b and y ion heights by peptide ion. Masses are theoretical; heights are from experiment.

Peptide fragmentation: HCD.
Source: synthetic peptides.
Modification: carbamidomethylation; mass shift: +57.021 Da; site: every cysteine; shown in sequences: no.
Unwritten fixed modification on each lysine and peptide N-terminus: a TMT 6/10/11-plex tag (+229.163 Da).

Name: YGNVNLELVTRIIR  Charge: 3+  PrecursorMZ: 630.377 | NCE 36
pico 175.119 intens. 100 (y_1)
pico 279.198 intens. 3 (y_4²⁺)
pico 288.203 intens. 8 (y_2)
pico 379.256 intens. 5 (y_6²⁺)
pico 393.234 intens. 14 (b_1)
pico 401.287 intens. 14 (y_3)
pico 435.798 intens. 69 (y_7²⁺)
pico 450.255 intens. 14 (b_2)
pico 500.319 intens. 4 (y_8²⁺)
pico 556.861 intens. 7 (y_9²⁺)
pico 564.298 intens. 67 (b_3)
pico 613.883 intens. 5 (y_10²⁺)
pico 658.436 intens. 7 (y_5)
pico 663.366 intens. 49 (b_4)
pico 720.438 intens. 6 (y_12²⁺)
pico 744.922 intens. 37 (b_11²⁺)
pico 748.949 intens. 36 (y_13²⁺)
pico 757.504 intens. 7 (y_6)
pico 777.409 intens. 84 (b_5)
pico 801.464 intens. 34 (b_12²⁺)
pico 858.006 intens. 57 (b_13²⁺)
pico 870.588 intens. 9 (y_7)
pico 890.493 intens. 18 (b_6)
pico 999.631 intens. 10 (y_8)
pico 1019.536 intens. 45 (b_7)
pico 1132.620 intens. 8 (b_8)

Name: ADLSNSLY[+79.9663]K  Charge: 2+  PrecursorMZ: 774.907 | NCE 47
pico 301.207 intens. 20 (b_1)
pico 376.276 intens. 23 (y_1)
pico 416.234 intens. 100 (b_2)
pico 529.318 intens. 15 (b_3)
pico 616.350 intens. 12 (b_4)
pico 619.305 intens. 9 (y_2)
pico 730.393 intens. 13 (b_5)
pico 732.389 intens. 3 (y_3)
pico 817.425 intens. 11 (b_6)
pico 819.422 intens. 3 (y_4)
pico 930.509 intens. 3 (b_7)
pico 933.464 intens. 1 (y_5)
pico 1020.496 intens. 2 (y_6)
pico 1133.581 intens. 2 (y_7)

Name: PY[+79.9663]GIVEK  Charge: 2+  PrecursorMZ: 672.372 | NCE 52
pico 327.223 intens. 9 (b_1)
pico 376.276 intens. 100 (y_1)
pico 505.318 intens. 50 (y_2)
pico 570.253 intens. 41 (b_2)
pico 604.387 intens. 29 (y_3)
pico 627.274 intens. 70 (b_3)
pico 717.471 intens. 4 (y_4)
pico 740.358 intens. 20 (b_4)
pico 774.492 intens. 8 (y_5)
pico 839.427 intens. 7 (b_5)

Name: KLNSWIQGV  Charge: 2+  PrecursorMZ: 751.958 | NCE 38
pico 118.086 intens. 6 (y_1)
pico 175.108 intens. 4 (y_2)
pico 303.166 intens. 7 (y_3)
pico 451.297 intens. 61 (b_4²⁺)
pico 544.337 intens. 100 (b_5²⁺)
pico 600.879 intens. 45 (b_6²⁺)
pico 664.908 intens. 27 (b_7²⁺)
pico 693.419 intens. 7 (b_8²⁺)
pico 700.512 intens. 4 (b_2)
pico 814.555 intens. 7 (b_3)
pico 901.587 intens. 15 (b_4)
pico 1087.666 intens. 14 (b_5)
pico 1200.750 intens. 7 (b_6)
pico 1328.809 intens. 2 (b_7)